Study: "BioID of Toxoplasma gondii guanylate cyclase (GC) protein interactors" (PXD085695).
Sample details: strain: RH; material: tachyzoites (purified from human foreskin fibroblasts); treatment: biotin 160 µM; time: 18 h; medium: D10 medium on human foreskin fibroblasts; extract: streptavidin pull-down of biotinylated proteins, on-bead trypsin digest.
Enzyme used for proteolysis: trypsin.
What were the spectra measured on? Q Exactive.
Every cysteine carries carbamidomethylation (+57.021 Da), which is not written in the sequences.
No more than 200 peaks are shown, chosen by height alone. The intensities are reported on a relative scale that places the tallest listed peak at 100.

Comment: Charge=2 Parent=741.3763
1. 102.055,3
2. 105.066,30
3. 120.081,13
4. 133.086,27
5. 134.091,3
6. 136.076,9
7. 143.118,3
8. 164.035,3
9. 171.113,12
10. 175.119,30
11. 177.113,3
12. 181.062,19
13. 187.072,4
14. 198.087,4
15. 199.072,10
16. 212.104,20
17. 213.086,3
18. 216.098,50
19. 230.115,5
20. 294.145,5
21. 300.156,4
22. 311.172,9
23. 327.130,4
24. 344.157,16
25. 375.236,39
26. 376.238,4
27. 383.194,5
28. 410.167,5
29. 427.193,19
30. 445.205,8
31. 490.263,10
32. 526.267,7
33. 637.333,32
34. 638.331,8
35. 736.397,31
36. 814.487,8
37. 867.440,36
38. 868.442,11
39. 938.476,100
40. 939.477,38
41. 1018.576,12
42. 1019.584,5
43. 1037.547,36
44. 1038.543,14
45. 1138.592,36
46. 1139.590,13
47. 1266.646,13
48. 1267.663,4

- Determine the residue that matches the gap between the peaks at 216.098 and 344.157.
  Spacing 128.059 -> glutamine (Q), residue mass 128.059.

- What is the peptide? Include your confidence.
  SQQTVAMVFDSIR (prob. 99%)

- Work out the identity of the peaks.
  175.119 y1 | 375.236 y3 | 490.263 y4 | 637.333 y5 | 736.397 y6 | 867.440 y7 | 938.476 y8 | 1037.547 y9 | 1138.592 y10 | 1266.646 y11 | 216.098 b2 | 344.157 b3 | 445.205 b4 | 198.087 b2-H2O | 199.072 b2-NH3 | 327.130 b3-NH3 | 427.193 b4-H2O | 526.267 b5-H2O | 143.118 internal VA-CO | 171.113 internal VA | 212.104 internal QT-H2O | 230.115 internal QT | 120.081 F immonium | 376.238 y3 isotope | 638.331 y5 isotope | 868.442 y7 isotope | 939.477 y8 isotope | 1038.543 y9 isotope | 1139.590 y10 isotope